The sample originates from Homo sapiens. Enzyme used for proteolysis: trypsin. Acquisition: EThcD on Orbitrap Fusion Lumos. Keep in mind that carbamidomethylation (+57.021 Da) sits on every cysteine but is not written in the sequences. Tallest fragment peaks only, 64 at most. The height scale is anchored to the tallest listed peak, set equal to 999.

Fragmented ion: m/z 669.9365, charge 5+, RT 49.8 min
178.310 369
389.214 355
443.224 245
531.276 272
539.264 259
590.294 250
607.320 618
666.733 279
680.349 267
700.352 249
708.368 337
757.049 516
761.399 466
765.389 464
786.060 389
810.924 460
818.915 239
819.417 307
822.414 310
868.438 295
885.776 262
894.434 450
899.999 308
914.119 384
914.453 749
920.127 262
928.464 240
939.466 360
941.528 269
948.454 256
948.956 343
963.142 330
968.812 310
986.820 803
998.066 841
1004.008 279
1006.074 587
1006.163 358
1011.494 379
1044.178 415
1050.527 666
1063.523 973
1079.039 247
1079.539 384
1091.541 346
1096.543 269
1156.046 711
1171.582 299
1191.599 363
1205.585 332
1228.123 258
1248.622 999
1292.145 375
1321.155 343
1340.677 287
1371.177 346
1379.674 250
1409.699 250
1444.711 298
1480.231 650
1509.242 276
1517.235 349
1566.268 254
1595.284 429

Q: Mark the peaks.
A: 389.214 -> c4 | 443.224 -> b5 | 531.276 -> z4 | 590.294 -> b6 | 607.320 -> c6 | 700.352 -> z18^3+ | 708.368 -> c7 | 757.049 -> y20^3+ | 765.389 -> c8 | 786.060 -> y21^3+ | 810.924 -> c16^2+ | 868.438 -> c17^2+ | 885.776 -> y24^3+ | 894.434 -> c9 | 914.119 -> z25^3+ | 914.453 -> z25^3+ isotope | 939.466 -> c27^3+ | 948.454 -> c18^2+ | 948.956 -> c18^2+ isotope | 963.142 -> z26^3+ | 986.820 -> z27^3+ | 1011.494 -> c29^3+ | 1063.523 -> c30^3+ | 1156.046 -> c22^2+ | 1191.599 -> c12 | 1205.585 -> c23^2+ | 1248.622 -> c13 | 1379.674 -> c14

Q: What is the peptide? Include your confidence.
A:
1. VTNGAFTGEISPGMIKDCGATWVVLGHSERR	99%

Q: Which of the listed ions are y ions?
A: y20, y21 and y24.

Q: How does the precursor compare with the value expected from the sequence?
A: The error is +2.0 ppm relative to the theoretical m/z of 669.9352.